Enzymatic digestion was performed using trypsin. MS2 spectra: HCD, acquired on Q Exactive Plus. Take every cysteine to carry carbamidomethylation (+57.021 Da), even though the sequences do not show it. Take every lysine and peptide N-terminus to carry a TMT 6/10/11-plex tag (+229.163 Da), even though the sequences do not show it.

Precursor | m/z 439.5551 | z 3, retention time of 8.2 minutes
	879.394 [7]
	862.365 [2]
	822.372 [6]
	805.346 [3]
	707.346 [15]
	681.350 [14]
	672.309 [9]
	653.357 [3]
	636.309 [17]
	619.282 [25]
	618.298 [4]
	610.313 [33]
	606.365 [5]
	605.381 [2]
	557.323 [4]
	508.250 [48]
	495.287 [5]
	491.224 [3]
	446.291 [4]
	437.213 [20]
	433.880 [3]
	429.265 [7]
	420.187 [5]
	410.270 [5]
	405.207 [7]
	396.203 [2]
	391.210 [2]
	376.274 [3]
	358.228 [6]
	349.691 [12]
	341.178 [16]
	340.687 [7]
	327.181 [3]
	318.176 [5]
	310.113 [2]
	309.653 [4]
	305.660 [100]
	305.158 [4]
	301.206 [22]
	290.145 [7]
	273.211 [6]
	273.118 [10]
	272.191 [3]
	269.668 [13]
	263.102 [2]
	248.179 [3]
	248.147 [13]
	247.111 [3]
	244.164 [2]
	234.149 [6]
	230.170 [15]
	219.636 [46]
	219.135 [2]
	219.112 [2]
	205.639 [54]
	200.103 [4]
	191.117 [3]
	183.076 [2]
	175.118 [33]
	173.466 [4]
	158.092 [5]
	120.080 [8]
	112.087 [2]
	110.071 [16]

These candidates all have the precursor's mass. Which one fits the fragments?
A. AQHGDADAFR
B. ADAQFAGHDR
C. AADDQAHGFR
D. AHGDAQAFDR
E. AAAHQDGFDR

The answer is D. Matched b and y ions per candidate: 6 for A, 3 for B, 2 for C, 18 for D and 5 for E.

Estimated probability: 0.99
Interpreted peaks:
  110.071 imm. H
  112.087 imm. R-17
  120.080 imm. F
  158.092 y1-17
  175.118 y1
  200.103 internal AQ
  219.112 y3^2
  219.636 b2^2
  230.170 whole tag
  248.147 b3^2
  263.102 internal FD
  273.118 y2-17
  273.211 a1
  290.145 y2
  301.206 b1
  305.660 b4^2
  309.653 y5-18^2
  310.113 internal HGD
  341.178 b5^2
  396.203 b6-18^2
  405.207 b6^2
  410.270 a2
  420.187 y3-17
  433.880 precursor-17^3
  437.213 y3
  491.224 y4-17
  495.287 b3
  508.250 y4
  610.313 b4
  618.298 y5-18
  619.282 y5-17
  636.309 y5
  653.357 a5
  681.350 b5
  707.346 y6
  805.346 y7-17
  822.372 y7
  862.365 y8-17
  879.394 y8